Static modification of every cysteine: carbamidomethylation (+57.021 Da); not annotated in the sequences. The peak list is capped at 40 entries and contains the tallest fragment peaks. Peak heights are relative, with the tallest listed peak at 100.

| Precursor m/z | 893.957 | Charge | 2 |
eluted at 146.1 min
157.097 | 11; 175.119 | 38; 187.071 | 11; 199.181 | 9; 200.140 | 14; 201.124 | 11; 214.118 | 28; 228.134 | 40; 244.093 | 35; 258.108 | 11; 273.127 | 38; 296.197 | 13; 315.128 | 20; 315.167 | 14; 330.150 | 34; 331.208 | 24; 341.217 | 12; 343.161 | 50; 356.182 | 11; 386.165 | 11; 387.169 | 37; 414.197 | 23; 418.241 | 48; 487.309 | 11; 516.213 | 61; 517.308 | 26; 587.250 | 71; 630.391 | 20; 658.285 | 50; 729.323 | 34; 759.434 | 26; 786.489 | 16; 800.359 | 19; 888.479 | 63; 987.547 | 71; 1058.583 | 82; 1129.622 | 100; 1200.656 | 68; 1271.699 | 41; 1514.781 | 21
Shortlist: {"(ac)-MVGGEAAAAVEELVSGVR": "99%"}
Formula: C75H127N21O27S | Theoretical neutral mass: 1785.8931 Da | Intensity explained: 86% | Bond coverage: 15 of 17 | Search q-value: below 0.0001 | Protein's organism: Homo sapiens | Residues whose order the peaks leave open: M1-V2, G16-V17
Interpreted peaks:
- y1, 175.119
- y3, 331.208
- y4, 418.241
- y5, 517.308
- y6, 630.391
- y7, 759.434
- y8, 888.479
- y9, 987.547
- y10, 1058.583
- y11, 1129.622
- y12, 1200.656
- y13, 1271.699
- y16, 1514.781
- b2, 273.127
- b3, 330.150
- b4, 387.169
- b5, 516.213
- b6, 587.250
- b7, 658.285
- b8, 729.323
- b9, 800.359
- internal-VG, 157.097
- internal-GE, 187.071
- internal-VGG, 214.118
- internal-GGE, 244.093
- internal-GEA, 258.108
- internal-GGEA, 315.128
- internal-VGGE, 343.161

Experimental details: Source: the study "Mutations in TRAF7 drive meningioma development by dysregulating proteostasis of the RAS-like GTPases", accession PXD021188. This sample is of Homo sapiens origin. The study asks how loss of the E3 ubiquitin ligase TRAF7, mutated in meningioma, rewires the proteome of primary meningeal cells. These shotgun proteome runs likely compare TRAF7 knockdown (shTRAF7) with GFP control knockdown (shGFP), in triplicate. The sample: material: primary meningeal cells; extract: tryptic digest, total proteome. Protein cleavage by trypsin. Tandem mass spectra were obtained on Q Exactive HF.